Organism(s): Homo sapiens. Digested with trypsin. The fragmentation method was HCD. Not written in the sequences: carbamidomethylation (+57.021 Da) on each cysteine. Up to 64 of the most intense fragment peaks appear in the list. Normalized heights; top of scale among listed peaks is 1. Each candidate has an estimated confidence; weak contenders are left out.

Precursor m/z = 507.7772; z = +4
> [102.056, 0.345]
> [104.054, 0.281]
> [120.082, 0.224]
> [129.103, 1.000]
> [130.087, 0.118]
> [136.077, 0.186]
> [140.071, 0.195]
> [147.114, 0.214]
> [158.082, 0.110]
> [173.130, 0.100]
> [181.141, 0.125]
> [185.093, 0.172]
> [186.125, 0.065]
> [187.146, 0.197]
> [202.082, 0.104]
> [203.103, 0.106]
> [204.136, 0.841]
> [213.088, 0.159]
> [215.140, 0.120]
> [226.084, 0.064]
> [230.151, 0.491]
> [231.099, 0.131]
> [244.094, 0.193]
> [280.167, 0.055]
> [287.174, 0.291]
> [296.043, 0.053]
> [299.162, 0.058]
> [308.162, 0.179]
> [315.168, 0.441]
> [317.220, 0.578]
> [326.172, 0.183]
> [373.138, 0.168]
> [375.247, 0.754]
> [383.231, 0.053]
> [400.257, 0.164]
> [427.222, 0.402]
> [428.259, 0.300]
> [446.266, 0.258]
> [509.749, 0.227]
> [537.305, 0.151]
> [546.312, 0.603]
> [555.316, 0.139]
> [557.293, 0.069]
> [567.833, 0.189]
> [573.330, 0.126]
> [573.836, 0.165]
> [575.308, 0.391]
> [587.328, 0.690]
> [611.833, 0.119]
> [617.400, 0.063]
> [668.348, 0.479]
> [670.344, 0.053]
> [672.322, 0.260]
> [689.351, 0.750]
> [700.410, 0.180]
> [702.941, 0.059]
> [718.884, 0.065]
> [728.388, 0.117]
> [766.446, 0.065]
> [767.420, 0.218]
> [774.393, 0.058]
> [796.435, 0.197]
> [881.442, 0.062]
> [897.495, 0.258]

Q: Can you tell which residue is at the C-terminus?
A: The residue is lysine (K).

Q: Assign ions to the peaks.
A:
y1 +K: 147.114
y2 +G: 204.136
y3 +I: 317.220
y4 +E: 446.266
y5 +E: 575.308
y6 +N: 689.351
y13++: 728.388
b2 +ET: 231.099
b5 +ITK: 573.330
b10++: 555.316
y1-H2O: 129.103
y1-NH3: 130.087
y2-H2O: 186.125
y5-H2O: 557.293
y6-NH3: 672.322
b2-H2O: 213.088
b3-H2O: 326.172
b4-H2O: 427.222
b10-H2O++: 546.312
b11-H2O++: 611.833
b13-NH3++: 718.884
a1: 102.056
a2: 203.103
internal TI-CO: 187.146
internal TI: 215.140
internal NE-H2O: 226.084
internal TK: 230.151
internal NE: 244.094
internal NEE: 373.138
internal PPKVD: 537.305
internal PPKVDM: 668.348
immonium M: 104.054

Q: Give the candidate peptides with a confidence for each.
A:
- ETITKPPKVDMVNEEIGK | 99%